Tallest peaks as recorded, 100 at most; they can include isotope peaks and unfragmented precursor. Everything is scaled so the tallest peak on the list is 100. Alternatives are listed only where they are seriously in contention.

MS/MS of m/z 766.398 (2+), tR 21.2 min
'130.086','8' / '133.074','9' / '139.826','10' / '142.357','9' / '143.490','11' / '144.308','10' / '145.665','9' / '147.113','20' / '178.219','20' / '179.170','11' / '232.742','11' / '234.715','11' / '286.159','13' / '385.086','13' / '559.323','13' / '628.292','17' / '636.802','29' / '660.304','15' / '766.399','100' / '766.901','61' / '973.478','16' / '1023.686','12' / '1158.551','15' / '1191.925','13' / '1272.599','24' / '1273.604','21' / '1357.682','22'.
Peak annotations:
| m/z | ion |
|---|---|
| 147.113 | y1 |
| 559.323 | y5 |
| 660.304 | b5 |
| 973.478 | b8 |
| 1158.551 | b10 |
| 1272.599 | b11 |
| 636.802 | b11++ |
| 130.086 | y1-NH3 |
| 628.292 | b11-NH3++ |
| 766.399 | prec++ |
| 766.901 | prec++ 13C |
| 1273.604 | b11 13C |
Suggested sequence: MKREDVVDNANIK
Certainty: 0.90
Other candidates: none in contention
Calculated monoisotopic mass: 1530.7824 Da
Share of listed intensity explained: 65%
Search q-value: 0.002
Precursor neutral mass: 1530.781 Da
Stretches of unproven order: M1-D5, V6-D8, N9-A10

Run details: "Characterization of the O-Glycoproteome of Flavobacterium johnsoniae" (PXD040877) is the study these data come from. Sample: Flavobacterium johnsoniae UW101. Conditions of this sample: strain: UW101; extract: SDS-PAGE gel bands, trypsin digest. The proteins had been digested by trypsin. Source instrument: Orbitrap Fusion Lumos.